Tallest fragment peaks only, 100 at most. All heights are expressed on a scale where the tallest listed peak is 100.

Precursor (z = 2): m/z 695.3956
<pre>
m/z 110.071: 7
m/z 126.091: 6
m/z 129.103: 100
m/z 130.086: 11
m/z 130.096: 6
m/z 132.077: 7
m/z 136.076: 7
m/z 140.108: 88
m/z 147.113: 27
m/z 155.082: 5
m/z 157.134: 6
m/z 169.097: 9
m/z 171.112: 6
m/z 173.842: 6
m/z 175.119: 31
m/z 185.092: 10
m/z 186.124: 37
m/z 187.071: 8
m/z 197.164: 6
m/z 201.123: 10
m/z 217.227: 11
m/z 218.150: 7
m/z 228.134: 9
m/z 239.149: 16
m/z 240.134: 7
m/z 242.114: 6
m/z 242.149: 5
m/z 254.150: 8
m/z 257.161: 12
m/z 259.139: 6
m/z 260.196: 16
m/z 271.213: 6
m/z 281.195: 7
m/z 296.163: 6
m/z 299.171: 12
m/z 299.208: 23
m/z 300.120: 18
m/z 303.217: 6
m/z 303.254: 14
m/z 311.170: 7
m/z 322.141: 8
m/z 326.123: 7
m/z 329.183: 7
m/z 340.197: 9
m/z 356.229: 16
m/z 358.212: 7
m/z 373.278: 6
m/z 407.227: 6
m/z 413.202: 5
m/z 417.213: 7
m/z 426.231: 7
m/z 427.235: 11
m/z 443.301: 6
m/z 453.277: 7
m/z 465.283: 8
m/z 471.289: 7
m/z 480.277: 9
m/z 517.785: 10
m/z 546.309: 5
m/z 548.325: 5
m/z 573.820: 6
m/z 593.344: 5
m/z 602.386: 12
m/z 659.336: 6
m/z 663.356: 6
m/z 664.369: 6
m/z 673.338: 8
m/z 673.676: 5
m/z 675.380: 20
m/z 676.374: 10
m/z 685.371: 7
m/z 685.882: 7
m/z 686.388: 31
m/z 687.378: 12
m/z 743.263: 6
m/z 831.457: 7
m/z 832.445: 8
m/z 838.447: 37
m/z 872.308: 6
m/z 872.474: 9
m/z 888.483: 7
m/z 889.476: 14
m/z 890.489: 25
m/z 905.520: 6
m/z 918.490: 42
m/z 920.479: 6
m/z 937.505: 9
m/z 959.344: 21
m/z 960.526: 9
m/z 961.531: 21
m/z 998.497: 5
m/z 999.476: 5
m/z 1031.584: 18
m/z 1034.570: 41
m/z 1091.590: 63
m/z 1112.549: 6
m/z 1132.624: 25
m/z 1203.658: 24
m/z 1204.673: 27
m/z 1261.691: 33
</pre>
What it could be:
#1 KGIGPVYSSK[Propionyl]AAR (85%)
Formula: C62H104N18O18
Intensity explained: 34%
Cleavages seen: 9 of 12
Source protein: Adenylosuccinate synthetase isozyme 2 (ADSS2, P30520)
Position in protein: 164-176
Organism: Homo sapiens
Measured neutral mass: 1388.777 Da
Order taken from the database: K10-A12
Explained peaks:
175.12	y1
675.38	y6
838.45	y7
937.51	y8
1034.57	y9
517.79	y9^2+
1091.59	y10
1204.67	y11
1261.69	y12
186.12	b2
299.21	b3
356.23	b4
453.28	b5
358.21	b7^2+
889.48	b9
920.48	y8-17
169.10	b2-17
281.20	b3-18
271.21	a3
686.39	precursor-18^2+
228.13	int GIG
254.15	int GPV
417.21	int GPVY
136.08	imm. Y
Likely interfering peptide: GKATISNDGATILK (2+), giving y1 147.11, b3 257.16, y2 260.20, y6 602.39, y8 831.46, y9 918.49, y11 1132.62, y12 1203.66

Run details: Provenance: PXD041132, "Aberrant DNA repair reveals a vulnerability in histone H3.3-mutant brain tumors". Taxon: Homo sapiens. Recorded for this sample: strain: U2OS; material: cells (histone gel bands from total extract). The enzyme used for digestion was trypsin. The spectra come from Q Exactive HF, and fragmentation was by HCD.